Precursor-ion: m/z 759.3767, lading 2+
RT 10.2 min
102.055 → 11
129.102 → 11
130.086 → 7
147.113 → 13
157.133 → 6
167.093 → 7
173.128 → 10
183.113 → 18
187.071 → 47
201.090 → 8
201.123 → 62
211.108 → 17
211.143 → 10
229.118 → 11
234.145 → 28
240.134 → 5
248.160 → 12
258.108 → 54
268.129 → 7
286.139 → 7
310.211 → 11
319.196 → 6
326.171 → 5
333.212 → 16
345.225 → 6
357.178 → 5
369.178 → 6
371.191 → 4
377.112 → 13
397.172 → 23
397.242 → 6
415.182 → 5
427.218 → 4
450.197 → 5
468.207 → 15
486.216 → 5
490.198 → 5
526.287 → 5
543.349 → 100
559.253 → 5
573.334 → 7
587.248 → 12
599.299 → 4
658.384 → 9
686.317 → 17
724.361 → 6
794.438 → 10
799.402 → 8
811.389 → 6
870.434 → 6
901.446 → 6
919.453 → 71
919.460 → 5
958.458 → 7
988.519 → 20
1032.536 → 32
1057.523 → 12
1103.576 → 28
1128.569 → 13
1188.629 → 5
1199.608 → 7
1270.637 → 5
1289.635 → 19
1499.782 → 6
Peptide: EVGEAIC[+57.0215]TDPLVSK [low, 50%] or EVGEALC[+57.0215]TDPLVSK [low, 50%]
Observed mass: 1516.739 Da
Fragment ions under the best match:
102.055 → 11 a(1)
129.102 → 11 y(1)-H2O
130.086 → 7 y(1)-NH3
147.113 → 13 y(1)
157.133 → 6 ?
167.093 → 7 ?
173.128 → 10 ?
183.113 → 18 ?
187.071 → 47 internal GE
201.090 → 8 ?
201.123 → 62 a(2)
211.108 → 17 b(2)-H2O
211.143 → 10 internal PL
229.118 → 11 b(2)
234.145 → 28 y(2)
240.134 → 5 ?
248.160 → 12 ?
258.108 → 54 internal GEA
268.129 → 7 b(3)-H2O
286.139 → 7 b(3)
310.211 → 11 internal PLV
319.196 → 6 ?
326.171 → 5 internal DPL
333.212 → 16 y(3)
345.225 → 6 ?
357.178 → 5 internal VGEA
369.178 → 6 ?
371.191 → 4 internal GEAI
377.112 → 13 internal C[+57.0215]TD
397.172 → 23 b(4)-H2O
397.242 → 6 internal PLVS
415.182 → 5 b(4)
427.218 → 4 internal TDPL
450.197 → 5 ?
468.207 → 15 b(5)-H2O
486.216 → 5 b(5)
490.198 → 5 internal IC[+57.0215]TD
526.287 → 5 ?
543.349 → 100 y(5)
559.253 → 5 ?
573.334 → 7 ?
587.248 → 12 ?
599.299 → 4 b(6)
658.384 → 9 ?
686.317 → 17 ?
724.361 → 6 ?
794.438 → 10 ?
799.402 → 8 ?
811.389 → 6 ?
870.434 → 6 ?
901.446 → 6 y(8)-H2O
919.453 → 71 y(8)
919.460 → 5 ?
958.458 → 7 ?
988.519 → 20 ?
1032.536 → 32 y(9)
1057.523 → 12 ?
1103.576 → 28 y(10)
1128.569 → 13 ?
1188.629 → 5 ?
1199.608 → 7 ?
1270.637 → 5 ?
1289.635 → 19 y(12)
1499.782 → 6 ?

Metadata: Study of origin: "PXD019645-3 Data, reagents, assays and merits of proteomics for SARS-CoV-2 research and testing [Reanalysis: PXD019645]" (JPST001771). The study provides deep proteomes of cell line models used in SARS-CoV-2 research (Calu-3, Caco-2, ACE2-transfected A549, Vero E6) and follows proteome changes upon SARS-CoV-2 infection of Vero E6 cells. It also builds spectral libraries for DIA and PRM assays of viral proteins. Digestion was done with trypsin. Spectra from Orbitrap Fusion Lumos.